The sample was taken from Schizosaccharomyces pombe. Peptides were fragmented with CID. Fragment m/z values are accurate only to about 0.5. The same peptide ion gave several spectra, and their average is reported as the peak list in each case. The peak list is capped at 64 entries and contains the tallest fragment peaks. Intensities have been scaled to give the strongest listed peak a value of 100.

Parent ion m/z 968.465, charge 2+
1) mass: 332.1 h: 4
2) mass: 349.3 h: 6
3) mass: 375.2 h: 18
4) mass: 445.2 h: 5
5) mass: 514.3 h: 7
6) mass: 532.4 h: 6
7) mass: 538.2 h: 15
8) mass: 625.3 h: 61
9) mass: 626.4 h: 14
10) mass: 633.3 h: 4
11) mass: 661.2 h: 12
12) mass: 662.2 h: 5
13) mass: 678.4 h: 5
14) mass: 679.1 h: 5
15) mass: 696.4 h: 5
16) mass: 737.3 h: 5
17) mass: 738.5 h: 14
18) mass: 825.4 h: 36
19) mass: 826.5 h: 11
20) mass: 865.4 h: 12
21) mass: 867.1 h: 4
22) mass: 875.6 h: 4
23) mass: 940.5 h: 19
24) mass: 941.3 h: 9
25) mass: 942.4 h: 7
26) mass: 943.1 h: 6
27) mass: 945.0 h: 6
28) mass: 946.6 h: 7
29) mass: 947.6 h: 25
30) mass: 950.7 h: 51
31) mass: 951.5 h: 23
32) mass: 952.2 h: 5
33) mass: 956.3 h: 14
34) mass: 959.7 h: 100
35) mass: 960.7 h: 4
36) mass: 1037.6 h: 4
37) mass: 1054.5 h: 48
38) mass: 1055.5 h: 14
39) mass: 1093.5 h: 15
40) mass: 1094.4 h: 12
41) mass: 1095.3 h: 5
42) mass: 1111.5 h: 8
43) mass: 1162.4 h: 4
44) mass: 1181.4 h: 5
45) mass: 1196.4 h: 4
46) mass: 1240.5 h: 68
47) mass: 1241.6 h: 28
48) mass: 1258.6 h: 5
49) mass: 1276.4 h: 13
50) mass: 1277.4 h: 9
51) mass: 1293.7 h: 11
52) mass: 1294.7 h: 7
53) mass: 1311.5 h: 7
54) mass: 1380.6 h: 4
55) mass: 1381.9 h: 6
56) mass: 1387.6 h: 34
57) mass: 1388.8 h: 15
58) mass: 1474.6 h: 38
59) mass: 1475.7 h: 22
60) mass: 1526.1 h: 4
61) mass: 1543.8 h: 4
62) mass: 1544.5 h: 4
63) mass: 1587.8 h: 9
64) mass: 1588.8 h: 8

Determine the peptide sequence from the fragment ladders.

Since the precursor at m/z 968.465 has charge 2+, its neutral mass is 1934.915 Da.

The y ions, taken from the C-terminus, build up from water plus a proton (19.018):
y? 375.2: +356.2 = a gap (residues unknown)
y? 538.2: +163.0 = Y
y? 625.3: +87.1 = S
y? 738.5: +113.2 = L/I
y? 825.4: +86.9 = S
y? 940.5: +115.1 = D
y? 1054.5: +114.0 = N
y? 1240.5: +186.0 = W
y? 1387.6: +147.1 = F
y? 1474.6: +87.0 = S
y? 1587.8: +113.2 = L/I
Intact peptide (MH+) less the final y ion: 348.1 = a gap (residues unknown)

Start at 1.007 (a proton) and follow the b series from the N-terminus:
b? 349.3: +348.3 = a gap (residues unknown)
b? 696.4: +347.1 = a gap (residues unknown)
b? 1111.5: +415.1 = a gap (residues unknown)
b? 1311.5: +200.0 = a gap that may be A + E, or C + P, or L/I + S, or T + V (this step gives no order)

Together the steps give {348.3}LSFWNDSLSY{356.2}, with each open stretch written as its mass. Any L could be I.

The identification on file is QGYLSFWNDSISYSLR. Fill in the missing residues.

Gap 348.3 -> QGY (348.143)
Gap 356.2 -> SLR (356.217)
Calculated mass 1934.916 Da; observed 1934.915 Da.

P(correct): 99%
Fragment matches:
b3-NH3	332.1
b3	349.3
y3	375.2
b4-NH3	445.2
y4	538.2
y5	625.3
y5+i	626.4
b6-H2O	678.4
b6	696.4
y6	738.5
y7	825.4
y7+i	826.5
b7-NH3	865.4
y8	940.5
parent-H2O^2	959.7
y9-NH3	1037.6
y9	1054.5
y9+i	1055.5
b9-H2O	1093.5
b9	1111.5
b10-NH3	1181.4
y10	1240.5
y10+i	1241.6
b11-H2O	1293.7
b11-H2O+i	1294.7
b11	1311.5
b12-H2O	1380.6
y11	1387.6
y12	1474.6
y12+i	1475.7
y13	1587.8
y13+i	1588.8